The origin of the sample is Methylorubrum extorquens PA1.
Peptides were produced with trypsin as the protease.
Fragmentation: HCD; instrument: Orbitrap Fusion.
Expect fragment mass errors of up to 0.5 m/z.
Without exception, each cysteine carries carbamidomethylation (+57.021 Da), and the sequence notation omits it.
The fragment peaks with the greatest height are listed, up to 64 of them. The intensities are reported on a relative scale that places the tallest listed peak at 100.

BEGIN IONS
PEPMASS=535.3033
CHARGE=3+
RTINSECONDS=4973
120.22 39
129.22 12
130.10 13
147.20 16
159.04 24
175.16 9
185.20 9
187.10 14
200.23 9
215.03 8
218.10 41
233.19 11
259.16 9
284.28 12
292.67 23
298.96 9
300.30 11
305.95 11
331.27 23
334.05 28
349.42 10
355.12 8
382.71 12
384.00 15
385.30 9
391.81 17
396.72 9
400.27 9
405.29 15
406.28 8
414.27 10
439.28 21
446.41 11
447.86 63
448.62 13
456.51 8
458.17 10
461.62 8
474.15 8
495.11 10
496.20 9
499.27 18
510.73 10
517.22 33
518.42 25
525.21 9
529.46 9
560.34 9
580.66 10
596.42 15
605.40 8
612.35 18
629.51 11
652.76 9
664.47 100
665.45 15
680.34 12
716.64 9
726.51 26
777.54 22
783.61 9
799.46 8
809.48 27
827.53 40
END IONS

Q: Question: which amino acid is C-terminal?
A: K, that is, lysine.

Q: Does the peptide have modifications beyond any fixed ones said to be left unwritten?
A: No.

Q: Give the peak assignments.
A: [(120.22, "F immonium"), (147.20, "y1"), (159.04, "W immonium"), (200.23, "a3 or y2-H2O"), (218.10, "y2"), (331.27, "y3"), (414.27, "b8++"), (499.27, "b5"), (517.22, "y4"), (529.46, "precursor-H2O+++"), (612.35, "b6"), (664.47, "y5"), (665.45, "y5 iso1"), (726.51, "b7"), (777.54, "y6"), (827.53, "b8")]

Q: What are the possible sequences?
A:
1. GGLRDLNTLFWIAK (confidence 99%)

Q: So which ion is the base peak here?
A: The identity of the m/z 664.47 peak is y5: the last 5 residues (FWIAK), charge 1+.

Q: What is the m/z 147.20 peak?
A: m/z 147.20 is labelled y1, which refers to the last residue (K), charge 1+.